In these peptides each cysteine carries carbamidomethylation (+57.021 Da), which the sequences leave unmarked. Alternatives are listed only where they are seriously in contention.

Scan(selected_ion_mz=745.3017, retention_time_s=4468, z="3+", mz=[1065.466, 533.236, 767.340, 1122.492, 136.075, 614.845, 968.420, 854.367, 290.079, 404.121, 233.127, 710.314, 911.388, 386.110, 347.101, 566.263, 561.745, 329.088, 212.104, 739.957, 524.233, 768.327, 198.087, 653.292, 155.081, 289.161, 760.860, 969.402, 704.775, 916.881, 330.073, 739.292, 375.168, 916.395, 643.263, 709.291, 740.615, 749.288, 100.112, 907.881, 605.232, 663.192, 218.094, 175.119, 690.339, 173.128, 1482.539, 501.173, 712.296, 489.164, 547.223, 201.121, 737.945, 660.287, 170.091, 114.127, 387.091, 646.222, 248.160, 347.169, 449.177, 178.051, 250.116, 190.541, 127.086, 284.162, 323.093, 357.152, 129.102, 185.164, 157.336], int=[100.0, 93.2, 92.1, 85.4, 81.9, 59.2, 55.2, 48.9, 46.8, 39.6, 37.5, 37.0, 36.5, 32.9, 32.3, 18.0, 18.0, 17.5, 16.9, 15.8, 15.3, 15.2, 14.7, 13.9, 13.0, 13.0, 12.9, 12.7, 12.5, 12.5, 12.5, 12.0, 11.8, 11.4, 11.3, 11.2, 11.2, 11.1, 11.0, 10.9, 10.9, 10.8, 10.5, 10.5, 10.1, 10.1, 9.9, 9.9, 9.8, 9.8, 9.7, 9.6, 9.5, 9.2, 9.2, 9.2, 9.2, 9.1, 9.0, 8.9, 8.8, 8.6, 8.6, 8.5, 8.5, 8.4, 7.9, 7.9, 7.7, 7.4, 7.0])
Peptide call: (+43.01)-N(+0.98)MGGPYGGGNYGPGGSGGSGGYGGR (confidence 0.99)
Monoisotopic mass: 2232.8879 Da; Share of listed intensity explained: 66%; Bond coverage: 15 of 24; Neutral mass: 2232.883 Da; Order not shown by the fragments: N1-M2, Y6-Y11, G20-Y22
Assignments: 127.086 is internal-GP-CO, 136.075 is immonium Y, 155.081 is internal-GP, 175.119 is y1, 212.104 is internal-GGP, 289.161 is y3, 290.079 is b2, 329.088 is b3-H2O, 330.073 is b3-NH3, 347.101 is b3, 375.168 is y9-H2O++, 386.110 is b4-H2O, 387.091 is b4-NH3, 404.121 is b4, 501.173 is b5, 524.233 is y13-H2O++, 533.236 is y13++, 561.745 is y14++, 566.263 is y6, 646.222 is b6-H2O, 653.292 is y7, 710.314 is y8, 739.292 is precursor-H2O+++, 767.340 is y9, 854.367 is y10, 911.388 is y11, 968.420 is y12, 1065.466 is y13, 1122.492 is y14

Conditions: Species sampled: Homo sapiens. Experimental condition: material: cultured cells; method: SILAC triplex (light, medium, heavy), Q Exactive HCD DDA; mixed cell types: embryonic stem cells, embryonic stem cell-derived MSC, bone marrow-derived MSC; extract: chromatin-bound protein fraction; fraction: 10. Proteins were proteolysed with trypsin. Fragmented using HCD.